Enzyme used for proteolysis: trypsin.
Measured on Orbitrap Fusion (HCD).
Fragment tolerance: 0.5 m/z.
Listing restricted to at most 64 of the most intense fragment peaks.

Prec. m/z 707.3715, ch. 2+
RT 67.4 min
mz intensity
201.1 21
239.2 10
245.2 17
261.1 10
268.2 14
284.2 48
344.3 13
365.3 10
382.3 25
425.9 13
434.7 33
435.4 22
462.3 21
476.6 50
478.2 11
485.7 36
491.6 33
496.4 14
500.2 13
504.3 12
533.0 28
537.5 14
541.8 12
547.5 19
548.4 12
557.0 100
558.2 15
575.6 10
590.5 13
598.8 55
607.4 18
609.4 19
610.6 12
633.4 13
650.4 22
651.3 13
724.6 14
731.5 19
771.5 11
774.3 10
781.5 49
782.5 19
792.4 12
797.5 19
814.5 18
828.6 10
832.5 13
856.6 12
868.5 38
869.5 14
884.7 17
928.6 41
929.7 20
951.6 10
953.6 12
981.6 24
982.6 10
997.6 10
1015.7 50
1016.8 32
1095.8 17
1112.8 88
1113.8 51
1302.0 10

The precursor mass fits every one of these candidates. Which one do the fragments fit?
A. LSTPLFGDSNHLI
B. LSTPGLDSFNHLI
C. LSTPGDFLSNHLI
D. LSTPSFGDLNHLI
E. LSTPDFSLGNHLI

The answer is LSTPSFGDLNHLI, option D. Matched b and y ions: 9 for A, 11 for B, 9 for C, 14 for D and 9 for E.

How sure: 99%
Interpreted peaks: b2+ 201.1 | y2+ 245.2 | b3-H2O+ 284.2 | y3+ 382.3 | y4+ 496.4 | y10++ 557.0 | y11++ 607.4 | y5+ 609.4 | b6+ 633.4 | y6+ 724.6 | y7+ 781.5 | y7+ 13C 782.5 | y8+ 928.6 | y8+ 13C 929.7 | y9-H2O+ 997.6 | y9+ 1015.7 | y9+ 13C 1016.8 | y10+ 1112.8 | y10+ 13C 1113.8